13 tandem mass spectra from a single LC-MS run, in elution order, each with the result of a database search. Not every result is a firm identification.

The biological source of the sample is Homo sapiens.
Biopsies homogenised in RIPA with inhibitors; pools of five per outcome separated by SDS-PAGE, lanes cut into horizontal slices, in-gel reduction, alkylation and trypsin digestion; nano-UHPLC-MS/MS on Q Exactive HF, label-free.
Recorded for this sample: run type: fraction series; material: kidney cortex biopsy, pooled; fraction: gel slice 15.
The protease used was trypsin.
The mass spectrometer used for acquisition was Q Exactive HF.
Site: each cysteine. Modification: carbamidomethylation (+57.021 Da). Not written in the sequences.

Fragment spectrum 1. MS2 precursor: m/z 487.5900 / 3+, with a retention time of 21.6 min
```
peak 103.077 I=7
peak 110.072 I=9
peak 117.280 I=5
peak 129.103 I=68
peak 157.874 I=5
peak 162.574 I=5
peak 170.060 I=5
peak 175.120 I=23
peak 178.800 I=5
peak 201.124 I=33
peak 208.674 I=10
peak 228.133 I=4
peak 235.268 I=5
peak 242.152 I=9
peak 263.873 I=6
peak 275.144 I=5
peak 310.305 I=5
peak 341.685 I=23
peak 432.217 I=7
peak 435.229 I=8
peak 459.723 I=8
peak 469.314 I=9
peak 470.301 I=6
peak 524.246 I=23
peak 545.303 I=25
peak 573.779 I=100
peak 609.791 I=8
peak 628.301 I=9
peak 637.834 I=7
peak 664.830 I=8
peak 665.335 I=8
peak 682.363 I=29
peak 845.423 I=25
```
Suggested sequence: not identified
Precursor neutral mass: 1459.748 Da

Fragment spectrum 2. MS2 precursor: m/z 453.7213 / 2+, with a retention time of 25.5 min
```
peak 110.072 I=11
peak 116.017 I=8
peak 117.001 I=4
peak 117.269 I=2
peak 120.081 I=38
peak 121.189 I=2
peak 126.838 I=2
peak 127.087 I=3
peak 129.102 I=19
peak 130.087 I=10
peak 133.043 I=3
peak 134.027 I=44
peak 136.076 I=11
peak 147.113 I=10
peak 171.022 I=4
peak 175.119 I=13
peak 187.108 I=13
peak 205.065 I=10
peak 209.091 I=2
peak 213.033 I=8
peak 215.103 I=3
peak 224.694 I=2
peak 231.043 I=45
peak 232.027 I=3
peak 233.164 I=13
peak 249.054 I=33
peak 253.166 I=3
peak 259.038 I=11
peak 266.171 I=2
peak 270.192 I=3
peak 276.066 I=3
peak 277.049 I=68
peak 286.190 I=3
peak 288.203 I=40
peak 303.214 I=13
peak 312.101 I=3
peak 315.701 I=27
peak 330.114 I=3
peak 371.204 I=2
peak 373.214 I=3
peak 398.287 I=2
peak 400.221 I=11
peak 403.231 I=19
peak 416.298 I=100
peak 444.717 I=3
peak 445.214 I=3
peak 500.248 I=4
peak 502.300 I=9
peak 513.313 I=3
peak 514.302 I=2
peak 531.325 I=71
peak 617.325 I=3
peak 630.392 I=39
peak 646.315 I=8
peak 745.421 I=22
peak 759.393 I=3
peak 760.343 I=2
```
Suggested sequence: [+42.0106]-MSDDIRK
Match confidence: favoured, 75%
Precursor neutral mass: 905.428 Da
Interpreted peaks: 147.113 = y1 | 303.214 = y2 | 416.298 = y3 | 531.325 = y4 | 129.102 = y1-18 | 130.087 = y1-17 | 286.190 = y2-17 | 398.287 = y3-18 | 513.313 = y4-18 | 514.302 = y4-17 | 444.717 = prec-18^2+ | 500.248 = internal DDIR

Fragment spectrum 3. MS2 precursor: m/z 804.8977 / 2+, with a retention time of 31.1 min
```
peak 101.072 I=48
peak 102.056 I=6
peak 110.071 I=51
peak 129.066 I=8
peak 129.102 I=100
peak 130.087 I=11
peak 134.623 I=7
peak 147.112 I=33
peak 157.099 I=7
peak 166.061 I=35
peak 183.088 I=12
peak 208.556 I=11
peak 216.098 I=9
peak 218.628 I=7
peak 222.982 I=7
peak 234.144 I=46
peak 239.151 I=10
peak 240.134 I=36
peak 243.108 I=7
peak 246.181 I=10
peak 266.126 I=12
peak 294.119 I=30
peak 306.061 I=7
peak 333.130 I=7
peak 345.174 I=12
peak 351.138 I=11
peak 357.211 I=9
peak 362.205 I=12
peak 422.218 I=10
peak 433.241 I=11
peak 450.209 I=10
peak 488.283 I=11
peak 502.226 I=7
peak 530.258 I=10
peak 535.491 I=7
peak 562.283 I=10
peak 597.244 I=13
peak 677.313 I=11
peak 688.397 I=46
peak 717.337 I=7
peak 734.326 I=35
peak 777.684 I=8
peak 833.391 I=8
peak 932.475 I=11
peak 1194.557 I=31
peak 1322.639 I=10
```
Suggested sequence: no reliable match
Precursor neutral mass: 1607.781 Da

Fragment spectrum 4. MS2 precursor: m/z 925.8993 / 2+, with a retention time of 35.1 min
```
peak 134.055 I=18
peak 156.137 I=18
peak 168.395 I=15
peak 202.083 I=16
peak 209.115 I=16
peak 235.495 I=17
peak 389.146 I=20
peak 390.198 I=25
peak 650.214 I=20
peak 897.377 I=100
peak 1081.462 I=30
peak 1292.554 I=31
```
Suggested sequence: EDLNSPNPSPGGCYDTK
Match confidence: uncertain, 60%
Precursor neutral mass: 1849.784 Da
Interpreted peaks: 897.377 = y8 | 1081.462 = y10 | 1292.554 = y12 | 202.083 = internal NS

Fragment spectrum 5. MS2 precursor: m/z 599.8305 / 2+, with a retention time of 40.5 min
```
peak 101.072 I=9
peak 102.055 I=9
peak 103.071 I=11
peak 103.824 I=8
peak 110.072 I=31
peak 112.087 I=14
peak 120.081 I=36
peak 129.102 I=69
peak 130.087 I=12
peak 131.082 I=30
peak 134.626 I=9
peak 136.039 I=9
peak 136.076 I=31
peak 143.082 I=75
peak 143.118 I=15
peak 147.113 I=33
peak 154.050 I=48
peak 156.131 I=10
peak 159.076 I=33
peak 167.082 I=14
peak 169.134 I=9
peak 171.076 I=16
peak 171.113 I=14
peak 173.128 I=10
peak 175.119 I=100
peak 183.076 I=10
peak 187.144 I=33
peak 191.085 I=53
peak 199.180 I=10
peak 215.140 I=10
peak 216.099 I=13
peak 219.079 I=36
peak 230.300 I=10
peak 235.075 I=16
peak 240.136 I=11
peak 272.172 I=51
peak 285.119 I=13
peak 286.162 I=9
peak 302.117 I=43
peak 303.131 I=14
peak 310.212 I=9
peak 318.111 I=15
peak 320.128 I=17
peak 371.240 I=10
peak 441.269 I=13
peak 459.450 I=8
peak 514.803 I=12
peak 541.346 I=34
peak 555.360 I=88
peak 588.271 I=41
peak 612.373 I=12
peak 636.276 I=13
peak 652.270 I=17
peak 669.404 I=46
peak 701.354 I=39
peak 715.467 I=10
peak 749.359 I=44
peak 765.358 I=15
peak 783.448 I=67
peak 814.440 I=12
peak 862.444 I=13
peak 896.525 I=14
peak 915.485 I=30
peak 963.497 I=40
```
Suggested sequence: SAGSLNGAGLVPR
Match confidence: secure, 99%
Precursor mass error: -0.1 ppm
Precursor neutral mass: 1197.646 Da
Interpreted peaks: 175.119 = y1 | 272.172 = y2 | 371.240 = y3 | 541.346 = y5 | 669.404 = y7 | 783.448 = y8 | 896.525 = y9 | 159.076 = b2 | 216.099 = b3 | 303.131 = b4 | 285.119 = b4-18 | 131.082 = a2 | 310.212 = internal LVP | 112.087 = imm(R-17)

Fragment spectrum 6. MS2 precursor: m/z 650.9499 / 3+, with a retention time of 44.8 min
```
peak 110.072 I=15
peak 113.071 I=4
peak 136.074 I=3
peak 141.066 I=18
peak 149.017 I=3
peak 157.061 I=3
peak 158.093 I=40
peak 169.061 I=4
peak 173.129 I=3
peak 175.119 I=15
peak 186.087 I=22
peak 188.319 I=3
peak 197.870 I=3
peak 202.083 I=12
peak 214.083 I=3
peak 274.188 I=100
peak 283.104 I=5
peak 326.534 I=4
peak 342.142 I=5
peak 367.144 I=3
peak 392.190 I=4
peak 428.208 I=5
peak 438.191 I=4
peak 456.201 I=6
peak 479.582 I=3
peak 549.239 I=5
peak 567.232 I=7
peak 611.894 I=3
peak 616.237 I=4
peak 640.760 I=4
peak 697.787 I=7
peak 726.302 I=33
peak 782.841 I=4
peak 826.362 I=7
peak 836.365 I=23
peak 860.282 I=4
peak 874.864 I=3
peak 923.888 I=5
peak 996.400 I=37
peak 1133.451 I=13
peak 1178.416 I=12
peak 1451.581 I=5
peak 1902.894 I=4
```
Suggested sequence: NANSLGGGFHCWTCDVR
Match confidence: secure, 99%
Precursor mass error: +0.9 ppm
Precursor neutral mass: 1949.828 Da
Interpreted peaks: 175.119 = y1 | 274.188 = y2 | 549.239 = y4 | 836.365 = y6 | 996.400 = y7 | 1133.451 = y8 | 567.232 = y8^2+ | 640.760 = y9^2+ | 697.787 = y11^2+ | 1451.581 = y12 | 726.302 = y12^2+ | 782.841 = y13^2+ | 826.362 = y14^2+ | 186.087 = b2 | 874.864 = y15-17^2+ | 169.061 = b2-17 | 283.104 = b3-17 | 158.093 = a2 | 202.083 = internal NS | 110.072 = imm(H)

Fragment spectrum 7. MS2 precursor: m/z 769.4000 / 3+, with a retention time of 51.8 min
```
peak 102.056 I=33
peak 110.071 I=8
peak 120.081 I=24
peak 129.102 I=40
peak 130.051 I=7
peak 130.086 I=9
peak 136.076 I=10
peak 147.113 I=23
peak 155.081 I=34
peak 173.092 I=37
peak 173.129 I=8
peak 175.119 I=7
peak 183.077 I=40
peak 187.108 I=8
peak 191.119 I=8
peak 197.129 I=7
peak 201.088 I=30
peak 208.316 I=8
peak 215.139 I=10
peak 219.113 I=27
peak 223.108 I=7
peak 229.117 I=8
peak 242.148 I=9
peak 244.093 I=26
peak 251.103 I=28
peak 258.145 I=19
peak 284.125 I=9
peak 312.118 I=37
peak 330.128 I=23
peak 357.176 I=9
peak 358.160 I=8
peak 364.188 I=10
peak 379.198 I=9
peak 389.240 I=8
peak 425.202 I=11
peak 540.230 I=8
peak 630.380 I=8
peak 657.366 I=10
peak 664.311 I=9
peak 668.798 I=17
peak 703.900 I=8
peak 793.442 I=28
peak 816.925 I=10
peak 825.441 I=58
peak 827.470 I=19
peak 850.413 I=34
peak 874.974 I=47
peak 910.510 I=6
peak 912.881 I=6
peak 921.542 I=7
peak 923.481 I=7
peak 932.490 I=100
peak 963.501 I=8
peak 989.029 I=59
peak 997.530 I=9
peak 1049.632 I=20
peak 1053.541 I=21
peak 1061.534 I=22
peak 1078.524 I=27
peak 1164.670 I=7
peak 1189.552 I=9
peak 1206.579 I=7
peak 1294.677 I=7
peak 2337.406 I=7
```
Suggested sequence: EAELDVNEELDKKYAGLLEK
Match confidence: secure, 99%
Precursor mass error: +4.0 ppm
Precursor neutral mass: 2305.178 Da
Interpreted peaks: 147.113 = y1 | 389.240 = y3 | 630.380 = y6 | 793.442 = y7 | 921.542 = y8 | 1049.632 = y9 | 1164.670 = y10 | 703.900 = y12^2+ | 825.441 = y14^2+ | 874.974 = y15^2+ | 932.490 = y16^2+ | 989.029 = y17^2+ | 1053.541 = y18^2+ | 201.088 = b2 | 330.128 = b3 | 129.102 = y1-18 | 130.086 = y1-17 | 258.145 = y2-18 | 816.925 = y14-17^2+ | 923.481 = y16-18^2+ | 183.077 = b2-18 | 312.118 = b3-18 | 425.202 = b4-18 | 540.230 = b5-18 | 102.056 = a1 | 173.092 = a2 | 229.117 = internal LD | 242.148 = internal AGL | 244.093 = internal NE | 358.160 = internal ELD | 136.076 = imm(Y)

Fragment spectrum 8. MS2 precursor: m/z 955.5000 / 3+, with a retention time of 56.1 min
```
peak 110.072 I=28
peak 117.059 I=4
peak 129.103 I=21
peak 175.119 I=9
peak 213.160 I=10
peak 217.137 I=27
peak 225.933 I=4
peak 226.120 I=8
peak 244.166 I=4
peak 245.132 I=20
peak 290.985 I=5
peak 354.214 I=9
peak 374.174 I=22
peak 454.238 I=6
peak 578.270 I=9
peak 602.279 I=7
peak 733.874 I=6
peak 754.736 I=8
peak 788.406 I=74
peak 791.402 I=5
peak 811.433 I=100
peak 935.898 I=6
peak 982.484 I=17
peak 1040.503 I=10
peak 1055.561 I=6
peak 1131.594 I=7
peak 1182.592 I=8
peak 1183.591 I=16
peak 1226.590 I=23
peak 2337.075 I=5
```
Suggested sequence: unknown
Precursor neutral mass: 2863.478 Da

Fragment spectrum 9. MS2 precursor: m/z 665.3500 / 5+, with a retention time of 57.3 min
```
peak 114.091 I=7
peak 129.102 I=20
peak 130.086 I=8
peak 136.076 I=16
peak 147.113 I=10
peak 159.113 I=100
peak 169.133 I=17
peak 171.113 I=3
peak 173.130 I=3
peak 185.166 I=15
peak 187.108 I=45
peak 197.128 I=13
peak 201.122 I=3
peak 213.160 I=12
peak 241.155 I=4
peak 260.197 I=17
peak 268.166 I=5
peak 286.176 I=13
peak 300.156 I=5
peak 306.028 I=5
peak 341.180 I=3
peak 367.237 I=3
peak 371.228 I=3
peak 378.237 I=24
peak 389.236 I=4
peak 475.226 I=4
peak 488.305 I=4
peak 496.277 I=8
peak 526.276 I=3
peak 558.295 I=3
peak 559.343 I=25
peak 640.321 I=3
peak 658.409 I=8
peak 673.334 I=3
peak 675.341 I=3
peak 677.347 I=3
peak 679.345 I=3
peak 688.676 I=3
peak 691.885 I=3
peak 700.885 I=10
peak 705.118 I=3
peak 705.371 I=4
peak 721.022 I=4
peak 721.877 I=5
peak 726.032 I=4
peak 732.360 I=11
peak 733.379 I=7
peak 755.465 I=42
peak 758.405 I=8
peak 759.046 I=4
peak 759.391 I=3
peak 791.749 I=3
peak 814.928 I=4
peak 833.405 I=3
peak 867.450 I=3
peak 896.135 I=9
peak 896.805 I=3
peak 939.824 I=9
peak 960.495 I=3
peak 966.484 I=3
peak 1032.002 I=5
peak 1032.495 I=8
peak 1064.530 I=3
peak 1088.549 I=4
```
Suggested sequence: unknown
Precursor neutral mass: 3321.714 Da

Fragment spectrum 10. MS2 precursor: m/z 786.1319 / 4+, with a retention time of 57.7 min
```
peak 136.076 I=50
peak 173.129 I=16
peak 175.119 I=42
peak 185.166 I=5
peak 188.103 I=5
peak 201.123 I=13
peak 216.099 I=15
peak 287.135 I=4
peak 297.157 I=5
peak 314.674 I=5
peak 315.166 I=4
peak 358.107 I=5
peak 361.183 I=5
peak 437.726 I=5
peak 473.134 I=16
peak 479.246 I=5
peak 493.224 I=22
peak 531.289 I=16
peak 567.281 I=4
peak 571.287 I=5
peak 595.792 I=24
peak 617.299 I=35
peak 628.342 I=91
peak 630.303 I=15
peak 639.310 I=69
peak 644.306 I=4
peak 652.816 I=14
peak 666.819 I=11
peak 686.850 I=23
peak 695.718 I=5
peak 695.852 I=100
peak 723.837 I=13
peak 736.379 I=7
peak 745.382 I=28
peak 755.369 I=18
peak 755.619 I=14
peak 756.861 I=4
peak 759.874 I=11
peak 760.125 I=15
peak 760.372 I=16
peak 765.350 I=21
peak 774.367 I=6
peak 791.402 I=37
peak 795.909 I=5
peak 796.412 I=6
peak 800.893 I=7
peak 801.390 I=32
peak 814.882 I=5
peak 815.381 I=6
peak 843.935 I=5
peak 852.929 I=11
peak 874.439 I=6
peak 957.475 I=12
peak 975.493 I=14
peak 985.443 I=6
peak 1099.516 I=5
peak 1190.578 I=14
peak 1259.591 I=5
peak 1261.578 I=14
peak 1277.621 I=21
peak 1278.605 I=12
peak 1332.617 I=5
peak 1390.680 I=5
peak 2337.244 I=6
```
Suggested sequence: unknown
Precursor neutral mass: 3140.498 Da

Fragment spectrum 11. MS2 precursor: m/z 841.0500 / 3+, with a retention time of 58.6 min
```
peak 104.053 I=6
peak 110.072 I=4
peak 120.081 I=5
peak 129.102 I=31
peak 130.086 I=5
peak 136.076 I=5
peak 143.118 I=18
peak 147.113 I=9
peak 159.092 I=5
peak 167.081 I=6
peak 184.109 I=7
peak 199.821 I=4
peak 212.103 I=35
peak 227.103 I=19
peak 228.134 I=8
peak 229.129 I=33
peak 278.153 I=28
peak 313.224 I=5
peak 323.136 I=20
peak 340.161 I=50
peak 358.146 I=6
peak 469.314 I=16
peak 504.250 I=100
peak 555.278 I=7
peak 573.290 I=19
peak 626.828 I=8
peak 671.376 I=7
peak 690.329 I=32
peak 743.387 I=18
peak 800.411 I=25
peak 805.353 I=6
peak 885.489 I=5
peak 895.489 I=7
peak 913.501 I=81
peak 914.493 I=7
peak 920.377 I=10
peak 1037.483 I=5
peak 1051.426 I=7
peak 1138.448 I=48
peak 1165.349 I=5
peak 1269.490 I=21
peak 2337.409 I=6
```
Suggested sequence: GLGLKSDELPNQMSMDDWPEMK
Match confidence: secure, 99%
Precursor mass error: -2.1 ppm
Precursor neutral mass: 2520.128 Da
Interpreted peaks: 147.113 = y1 | 278.153 = y2 | 504.250 = y4 | 690.329 = y5 | 805.353 = y6 | 920.377 = y7 | 1051.426 = y8 | 1138.448 = y9 | 1269.490 = y10 | 228.134 = b3 | 469.314 = b5 | 671.376 = b7 | 800.411 = b8 | 913.501 = b9 | 626.828 = b12^2+ | 129.102 = y1-18 | 130.086 = y1-17 | 895.489 = b9-18 | 143.118 = a2 | 184.109 = internal PN-28 | 212.103 = internal PN | 227.103 = internal PE | 340.161 = internal PNQ | 358.146 = internal PEM | 104.053 = imm(M) | 159.092 = imm(W)

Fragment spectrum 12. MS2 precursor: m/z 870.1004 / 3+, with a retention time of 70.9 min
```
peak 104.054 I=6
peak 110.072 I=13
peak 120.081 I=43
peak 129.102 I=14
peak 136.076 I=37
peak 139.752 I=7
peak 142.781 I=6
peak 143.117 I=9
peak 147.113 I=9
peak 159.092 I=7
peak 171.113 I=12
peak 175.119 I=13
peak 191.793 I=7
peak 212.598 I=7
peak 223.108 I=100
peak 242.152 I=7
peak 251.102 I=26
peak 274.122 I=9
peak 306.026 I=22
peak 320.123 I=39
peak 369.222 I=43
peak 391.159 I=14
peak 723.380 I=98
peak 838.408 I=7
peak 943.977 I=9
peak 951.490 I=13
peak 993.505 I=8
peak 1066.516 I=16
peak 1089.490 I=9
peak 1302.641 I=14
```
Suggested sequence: SYSAVDVLQTLEHVDLDPQEPPR
Match confidence: probable, 90%
Precursor mass error: -0.9 ppm
Precursor neutral mass: 2607.279 Da
Interpreted peaks: 175.119 = y1 | 369.222 = y3 | 723.380 = y6 | 838.408 = y7 | 951.490 = y8 | 1066.516 = y9 | 1302.641 = y11 | 943.977 = y16^2+ | 993.505 = y17^2+ | 251.102 = b2 | 320.123 = b3-18 | 391.159 = b4-18 | 223.108 = a2 | 143.117 = internal AV-28 | 171.113 = internal AV | 242.152 = internal LQ | 110.072 = imm(H) | 136.076 = imm(Y)

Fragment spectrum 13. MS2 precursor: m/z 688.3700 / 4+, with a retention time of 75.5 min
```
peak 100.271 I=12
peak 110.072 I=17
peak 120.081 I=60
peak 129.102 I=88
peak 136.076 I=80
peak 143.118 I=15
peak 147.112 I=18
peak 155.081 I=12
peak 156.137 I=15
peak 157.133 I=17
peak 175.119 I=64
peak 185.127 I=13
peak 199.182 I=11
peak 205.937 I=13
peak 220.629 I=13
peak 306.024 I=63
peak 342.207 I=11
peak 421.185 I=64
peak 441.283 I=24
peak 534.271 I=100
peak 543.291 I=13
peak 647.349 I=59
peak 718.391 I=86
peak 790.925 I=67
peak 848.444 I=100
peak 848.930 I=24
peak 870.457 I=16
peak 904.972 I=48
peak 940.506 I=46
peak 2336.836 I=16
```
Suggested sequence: VNKVMVAEALDISRETYLAILMDR
Match confidence: probable, 90%
Precursor mass error: +0.1 ppm
Precursor neutral mass: 2749.451 Da
Interpreted peaks: 175.119 = y1 | 421.185 = y3 | 534.271 = y4 | 647.349 = y5 | 718.391 = y6 | 790.925 = y13^2+ | 848.444 = y14^2+ | 904.972 = y15^2+ | 940.506 = y16^2+ | 342.207 = b3 | 441.283 = b4 | 870.457 = b16-17^2+ | 157.133 = internal AL-28 | 185.127 = internal AL | 136.076 = imm(Y)